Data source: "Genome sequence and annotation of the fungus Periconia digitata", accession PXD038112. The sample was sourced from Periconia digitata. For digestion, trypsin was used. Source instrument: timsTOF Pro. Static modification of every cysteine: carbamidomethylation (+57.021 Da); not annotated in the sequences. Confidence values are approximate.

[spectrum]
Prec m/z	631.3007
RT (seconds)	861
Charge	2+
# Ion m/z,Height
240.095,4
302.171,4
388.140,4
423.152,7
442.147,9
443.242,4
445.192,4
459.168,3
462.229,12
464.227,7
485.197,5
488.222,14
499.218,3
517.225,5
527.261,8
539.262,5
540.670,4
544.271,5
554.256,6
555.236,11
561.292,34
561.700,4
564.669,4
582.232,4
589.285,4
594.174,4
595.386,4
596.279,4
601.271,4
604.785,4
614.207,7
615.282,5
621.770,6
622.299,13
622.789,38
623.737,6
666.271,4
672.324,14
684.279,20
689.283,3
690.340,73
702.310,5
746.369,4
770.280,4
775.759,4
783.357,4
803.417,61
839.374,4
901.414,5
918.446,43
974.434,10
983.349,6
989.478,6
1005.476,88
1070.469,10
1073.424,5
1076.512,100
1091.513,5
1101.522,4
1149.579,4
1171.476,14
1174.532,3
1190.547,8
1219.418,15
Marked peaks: 240.095 (b3-NH3), 388.140 (internal NASD), 442.147 (b5-NH3), 445.192 (y4-NH3), 462.229 (y4), 544.271 (y5-NH3), 554.256 (b6-H2O), 555.236 (b6-NH3), 561.292 (y5), 622.299 (precursor-H2O++), 622.789 (precursor-NH3++), 672.324 (y6-H2O), 684.279 (b7-NH3), 690.340 (y6), 783.357 (b8-NH3), 803.417 (y7), 901.414 (b9), 918.446 (y8), 1005.476 (y9), 1070.469 (b11-NH3), 1076.512 (y10), 1190.547 (y11)
Proposed sequence: ANASDLEVTGER
Probability: 99%
Runners-up: none found
Elemental formula: C50H84N16O22
Calculated mass: 1260.5946 Da
Precursor error: -6.1 ppm
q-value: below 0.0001
From protein: DNA-directed RNA polymerase III RPC4 (PDIGIT_LOCUS14428, A0A9W4UTK6)
Organism: Periconia digitata
Measured neutral mass: 1260.587 Da
Order not fixed by the main ion series: G10-R12